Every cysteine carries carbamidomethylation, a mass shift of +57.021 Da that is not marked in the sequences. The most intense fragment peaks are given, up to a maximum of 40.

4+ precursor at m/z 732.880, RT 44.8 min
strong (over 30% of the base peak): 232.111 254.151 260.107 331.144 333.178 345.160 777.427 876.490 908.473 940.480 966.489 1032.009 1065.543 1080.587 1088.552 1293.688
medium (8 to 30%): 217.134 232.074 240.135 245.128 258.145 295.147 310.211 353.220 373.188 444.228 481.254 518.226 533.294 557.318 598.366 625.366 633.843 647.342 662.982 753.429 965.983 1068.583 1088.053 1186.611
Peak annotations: {"1293.688": "y11+", "1088.552": "y19++", "331.144": "int(ACV)", "345.160": "b3+", "260.107": "int(CV)", "940.480": "y8+", "232.111": "int(CV-CO)", "966.489": "y17++", "1032.009": "y18++", "333.178": "y3+", "310.211": "int(VLP)", "217.134": "int(PF-CO)", "557.318": "b5+", "533.294": "y5+", "444.228": "b4+", "753.429": "b7+", "1186.611": "y21++", "245.128": "int(PF)", "232.074": "int(AC)", "1068.583": "y9+", "258.145": "y2-H2O+", "647.342": "y11++"}
Proposed peptides:
* IACVLPVLMDGIQ(deam)SHPQKPFYTVGEK	good, 85%
Formula: C133H210N32O38S2
Protein's organism: Homo sapiens
Order taken from the database: I1-C3, P6-V7, D10-H15, P16-Q17, P19-Y21, T22-V23, G24-K26

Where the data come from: Biological source: Homo sapiens. Conditions of this sample: material: lung tissue; clinical group: adjacent non-tumor lung; method: label-free LC-MS/MS, Q Exactive, basic reversed-phase fractionation; fraction: bRPLC fraction 11. Digestion enzyme: trypsin. The technique used to fragment the peptides was HCD.